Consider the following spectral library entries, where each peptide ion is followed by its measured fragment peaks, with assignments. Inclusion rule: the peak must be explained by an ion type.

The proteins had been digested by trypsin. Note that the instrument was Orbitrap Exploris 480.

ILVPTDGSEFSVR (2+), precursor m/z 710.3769
171.113:2 [PT-CO internal], 175.119:1 [y1], 199.108:2 [PT internal]
199.180:12 [a2], 227.176:23 [b2], 314.135:1 [PTD internal]
326.244:1 [b3], 508.287:2 [y4], 637.330:2 [y5]
724.361:2 [y6], 781.383:13 [y7], 896.410:13 [y8]
979.449:2 [y9-H2O], 997.458:16 [y9], 1076.502:4 [y10-H2O]
1077.491:2 [y10-NH3], 1094.510:100 [y10], 1193.579:9 [y11]
How sure: 99%

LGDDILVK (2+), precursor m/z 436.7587
129.102:7 [y1-H2O], 130.086:6 [y1-NH3], 143.118:8 [a2]
147.113:12 [y1], 171.113:9 [b2], 199.180:4 [IL-CO internal]
227.175:5 [IL internal], 246.181:15 [y2], 288.083:11 [GDD internal]
342.202:4 [DIL internal], 344.145:9 [DDI internal], 359.265:14 [y3]
373.172:12 [a4], 383.156:3 [b4-H2O], 401.166:26 [b4]
457.229:7 [DDIL internal], 472.349:12 [y4], 486.255:12 [a5]
514.251:21 [b5], 702.401:18 [y6], 759.423:100 [y7]
How sure: 99%